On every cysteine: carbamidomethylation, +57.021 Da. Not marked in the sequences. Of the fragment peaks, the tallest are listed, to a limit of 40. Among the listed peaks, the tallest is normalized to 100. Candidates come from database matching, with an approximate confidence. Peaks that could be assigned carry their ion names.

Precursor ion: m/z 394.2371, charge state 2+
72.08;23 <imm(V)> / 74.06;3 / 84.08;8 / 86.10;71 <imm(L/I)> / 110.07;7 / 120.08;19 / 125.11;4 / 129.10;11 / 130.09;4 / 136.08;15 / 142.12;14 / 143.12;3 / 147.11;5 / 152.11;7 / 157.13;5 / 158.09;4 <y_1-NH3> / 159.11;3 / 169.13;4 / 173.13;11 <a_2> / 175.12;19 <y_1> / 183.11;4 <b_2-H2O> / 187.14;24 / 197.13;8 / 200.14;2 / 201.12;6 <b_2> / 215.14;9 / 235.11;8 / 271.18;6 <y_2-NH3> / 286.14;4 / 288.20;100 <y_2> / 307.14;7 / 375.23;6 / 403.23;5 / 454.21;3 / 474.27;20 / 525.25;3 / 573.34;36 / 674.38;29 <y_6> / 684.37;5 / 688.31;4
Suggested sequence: LSAVEIR
Confidence in the match: 45%
Alternatives: LSAVELR - 45%
Neutral mass: 786.460 Da

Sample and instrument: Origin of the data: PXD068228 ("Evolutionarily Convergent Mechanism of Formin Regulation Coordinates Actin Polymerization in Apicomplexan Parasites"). This one is from Toxoplasma gondii ME49. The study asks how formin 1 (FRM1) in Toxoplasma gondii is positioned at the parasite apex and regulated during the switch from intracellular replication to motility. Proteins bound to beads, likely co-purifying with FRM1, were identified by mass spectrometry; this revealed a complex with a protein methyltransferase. The sample: strain: ME49; extract: in-gel tryptic digest. Protease: trypsin. The instrument used was Orbitrap Eclipse.